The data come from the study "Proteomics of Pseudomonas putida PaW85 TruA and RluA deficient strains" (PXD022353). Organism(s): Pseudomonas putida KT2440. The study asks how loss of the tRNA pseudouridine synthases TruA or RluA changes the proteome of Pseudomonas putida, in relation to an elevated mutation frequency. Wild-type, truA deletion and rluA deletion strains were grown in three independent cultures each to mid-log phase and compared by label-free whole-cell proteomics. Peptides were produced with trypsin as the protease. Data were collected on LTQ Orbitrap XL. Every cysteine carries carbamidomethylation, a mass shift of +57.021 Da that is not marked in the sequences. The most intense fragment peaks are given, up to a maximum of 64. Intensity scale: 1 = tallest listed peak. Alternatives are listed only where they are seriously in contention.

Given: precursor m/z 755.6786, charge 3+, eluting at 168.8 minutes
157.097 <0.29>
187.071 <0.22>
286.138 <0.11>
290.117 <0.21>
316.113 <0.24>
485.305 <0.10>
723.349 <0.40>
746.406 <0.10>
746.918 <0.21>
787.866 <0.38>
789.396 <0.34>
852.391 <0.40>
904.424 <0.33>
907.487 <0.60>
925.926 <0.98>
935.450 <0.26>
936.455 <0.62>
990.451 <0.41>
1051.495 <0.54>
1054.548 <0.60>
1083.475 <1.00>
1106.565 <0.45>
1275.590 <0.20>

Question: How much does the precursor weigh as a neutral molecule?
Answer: M = (m/z − 1.00728) × 3 = 2264.014 Da.

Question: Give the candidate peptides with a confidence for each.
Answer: VGEEFEEGLSHFDFSAAHTR - 99%

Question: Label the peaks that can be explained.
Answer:
| m/z | ion |
|---|---|
| 1083.475 | y19²⁺ |
| 925.926 | y16²⁺ |
| 1051.495 | y9 |
| 990.451 | b9 |
| 723.349 | y13²⁺ |
| 852.391 | y15²⁺ |
| 787.866 | y14²⁺ |
| 789.396 | y7 |
| 904.424 | y8 |
| 157.097 | b2 |
| 316.113 | internal GEE |
| 187.071 | internal GE |
| 1275.590 | y11 |
| 286.138 | b3 |

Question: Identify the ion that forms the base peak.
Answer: m/z 1083.475: y19²⁺, the last 19 residues (GEEFEEGLSHFDFSAAHTR), charge 2+.

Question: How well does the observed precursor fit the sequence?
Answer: The mass error is +0.2 ppm, as the calculated m/z is 755.6784.

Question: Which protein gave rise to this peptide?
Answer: D-arabinose 1-dehydrogenase (PP_4932, Q88D95), residues 95 to 114.

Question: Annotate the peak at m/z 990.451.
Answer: The annotation at m/z 990.451 is b9, which stands for the first 9 residues (VGEEFEEGL), charge 1+.